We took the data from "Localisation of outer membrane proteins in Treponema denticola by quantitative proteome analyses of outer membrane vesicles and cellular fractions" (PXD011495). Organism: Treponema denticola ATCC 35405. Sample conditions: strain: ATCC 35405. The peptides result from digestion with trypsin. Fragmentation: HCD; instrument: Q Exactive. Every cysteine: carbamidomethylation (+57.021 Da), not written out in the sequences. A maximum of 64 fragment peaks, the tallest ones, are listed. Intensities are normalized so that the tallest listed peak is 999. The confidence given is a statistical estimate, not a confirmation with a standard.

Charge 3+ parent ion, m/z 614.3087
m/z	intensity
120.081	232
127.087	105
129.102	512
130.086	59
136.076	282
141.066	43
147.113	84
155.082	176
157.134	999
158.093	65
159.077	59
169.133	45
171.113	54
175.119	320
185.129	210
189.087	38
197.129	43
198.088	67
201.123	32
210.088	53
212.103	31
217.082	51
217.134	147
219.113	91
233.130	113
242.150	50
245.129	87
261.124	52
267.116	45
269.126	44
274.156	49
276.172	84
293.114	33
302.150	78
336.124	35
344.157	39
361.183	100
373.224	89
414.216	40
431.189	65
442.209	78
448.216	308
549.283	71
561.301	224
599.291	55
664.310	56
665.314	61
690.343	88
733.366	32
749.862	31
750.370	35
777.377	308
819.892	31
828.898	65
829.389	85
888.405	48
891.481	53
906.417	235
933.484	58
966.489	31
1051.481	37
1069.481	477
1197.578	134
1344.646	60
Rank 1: AIGTGPFKYESEISGER
Estimated probability: 0.99
Modified residues: none; Formula: C81H125N21O28; Theoretical neutral mass: 1839.9003 Da; Cleavages seen: 13 of 16; From protein: Oligopeptide/dipeptide ABC transporter, peptide-binding protein (TDE_1273, Q73N82); Residues: 212-228; Organism: Treponema denticola; Residues the ladder does not order: A1-I2, G5-P6, G15-E16
Peak assignments: imm. F at 120.08 | int(GP-CO) at 127.09 | imm. Y at 136.08 | int(GT-H2O) at 141.07 | int(GP) at 155.08 | a2 at 157.13 | y1-NH3 at 158.09 | int(GT) at 159.08 | int(IG) at 171.11 | y1 at 175.12 | b2 at 185.13 | int(ES-CO) at 189.09 | int(IS) at 201.12 | int(ES) at 217.08 | int(PF-CO) at 217.13 | b3 at 242.15 | int(PF) at 245.13 | int(FK) at 276.17 | int(YE) at 293.11 | int(GPF) at 302.15 | y3-NH3 at 344.16 | y3 at 361.18 | int(PFK) at 373.22 | y4-NH3 at 431.19 | y4 at 448.22 | y5 at 561.30 | y10++ at 599.29 | y11-NH3++ at 664.31 | y6 at 690.34 | y13++ at 749.86 | y13++ M+1 at 750.37 | y7 at 777.38 | y15-H2O++ at 819.89 | y15++ at 828.90 | y8-H2O at 888.41 | y8 at 906.42 | y9 at 1069.48 | y10 at 1197.58 | y11 at 1344.65